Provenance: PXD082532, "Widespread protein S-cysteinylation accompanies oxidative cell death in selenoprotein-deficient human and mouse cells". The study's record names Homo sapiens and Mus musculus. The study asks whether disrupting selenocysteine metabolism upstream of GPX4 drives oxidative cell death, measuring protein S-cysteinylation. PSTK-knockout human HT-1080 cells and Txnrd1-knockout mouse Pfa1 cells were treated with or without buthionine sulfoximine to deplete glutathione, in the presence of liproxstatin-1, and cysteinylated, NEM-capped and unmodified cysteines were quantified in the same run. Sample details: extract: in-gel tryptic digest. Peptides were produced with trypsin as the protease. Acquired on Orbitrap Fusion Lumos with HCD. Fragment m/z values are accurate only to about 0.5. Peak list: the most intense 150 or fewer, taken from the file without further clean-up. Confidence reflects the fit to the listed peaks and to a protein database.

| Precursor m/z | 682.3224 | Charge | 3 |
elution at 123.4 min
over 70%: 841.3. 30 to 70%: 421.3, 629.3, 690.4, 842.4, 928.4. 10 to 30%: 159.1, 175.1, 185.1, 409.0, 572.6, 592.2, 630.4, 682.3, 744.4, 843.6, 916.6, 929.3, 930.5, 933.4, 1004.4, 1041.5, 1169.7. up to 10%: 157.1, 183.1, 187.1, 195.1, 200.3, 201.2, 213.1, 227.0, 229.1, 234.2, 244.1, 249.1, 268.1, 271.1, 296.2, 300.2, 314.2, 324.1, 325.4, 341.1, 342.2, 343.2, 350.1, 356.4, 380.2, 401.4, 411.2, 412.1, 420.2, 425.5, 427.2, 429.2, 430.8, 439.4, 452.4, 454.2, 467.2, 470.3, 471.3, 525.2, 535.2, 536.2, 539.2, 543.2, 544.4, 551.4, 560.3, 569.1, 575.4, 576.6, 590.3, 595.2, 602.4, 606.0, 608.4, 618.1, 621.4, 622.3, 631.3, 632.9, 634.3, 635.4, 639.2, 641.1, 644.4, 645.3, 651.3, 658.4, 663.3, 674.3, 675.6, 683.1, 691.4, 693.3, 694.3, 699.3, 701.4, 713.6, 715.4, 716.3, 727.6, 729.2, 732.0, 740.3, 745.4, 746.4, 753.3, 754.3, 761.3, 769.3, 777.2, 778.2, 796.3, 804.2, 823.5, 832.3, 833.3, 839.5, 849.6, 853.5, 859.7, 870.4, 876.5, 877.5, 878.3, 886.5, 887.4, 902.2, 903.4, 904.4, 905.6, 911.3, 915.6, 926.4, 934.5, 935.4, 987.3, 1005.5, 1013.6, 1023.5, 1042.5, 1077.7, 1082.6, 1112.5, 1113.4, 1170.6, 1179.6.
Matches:
#1 (ac)-LWSNFWGALSPDGYYAR, probability 0.85
Error: -1.2 ppm | Share of listed intensity explained: 43% | Observed mass: 2043.945 Da
Labelled peaks: y1 (175.1), y5 (629.3), y6 (744.4), y7 (841.3), y7++ (421.3), y8 (928.4), y9 (1041.5), y10 (1112.5), y11 (1169.7), b3 (429.2), b4 (543.2), b5 (690.4), b6 (876.5), b7 (933.4), b8 (1004.4), a2 (314.2), imm W (159.1), y5 isotope (630.4), b5 isotope (691.4), y6 isotope (745.4), y7 isotope (842.4), y8 isotope (929.3), b7 isotope (934.5), b8 isotope (1005.5), y9 isotope (1042.5), y11 isotope (1170.6)